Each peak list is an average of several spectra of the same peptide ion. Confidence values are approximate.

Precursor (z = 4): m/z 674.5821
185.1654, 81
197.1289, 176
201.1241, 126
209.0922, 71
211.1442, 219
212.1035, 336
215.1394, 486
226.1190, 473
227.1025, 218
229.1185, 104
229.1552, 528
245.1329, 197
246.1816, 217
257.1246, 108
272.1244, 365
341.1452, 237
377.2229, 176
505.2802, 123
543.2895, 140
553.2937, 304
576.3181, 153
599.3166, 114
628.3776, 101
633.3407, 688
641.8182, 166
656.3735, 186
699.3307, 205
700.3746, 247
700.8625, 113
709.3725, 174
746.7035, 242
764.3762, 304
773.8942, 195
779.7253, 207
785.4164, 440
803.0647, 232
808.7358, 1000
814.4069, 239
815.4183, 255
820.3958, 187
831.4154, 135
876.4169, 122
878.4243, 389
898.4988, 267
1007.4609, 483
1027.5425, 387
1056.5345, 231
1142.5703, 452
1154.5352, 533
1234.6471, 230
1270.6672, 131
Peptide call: DGVSVAREIELEDKFENMGAQMVK (prob. 99%)
PTMs: none | Theoretical neutral mass: 2694.2993 Da | Bonds covered: 16 of 23 | Source protein: Chaperonin GroEL (groEL, P0A6F5) | Residues whose order the peaks leave open: D1-V3, A6-E8, I9-E10, L11-E12, V23-K24
Peak identities:
ion	m/z
y2	246.1816
y3	377.2229
y4	505.2802
y5	576.3181
y6	633.3407
y7	764.3762
y8	878.4243
y9	1007.4609
y10	1154.5352
y11 2+	641.8182
y12 2+	699.3307
y14 2+	820.3958
y19 3+	746.7035
y20 3+	779.7253
y21 3+	808.7358
b3	272.1244
b8	814.4069
b10	1056.5345
y2-NH3	229.1552
b4-H2O	341.1452
internal-GAQ	257.1246

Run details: Taxonomy: Escherichia coli. Acquired with HCD fragmentation.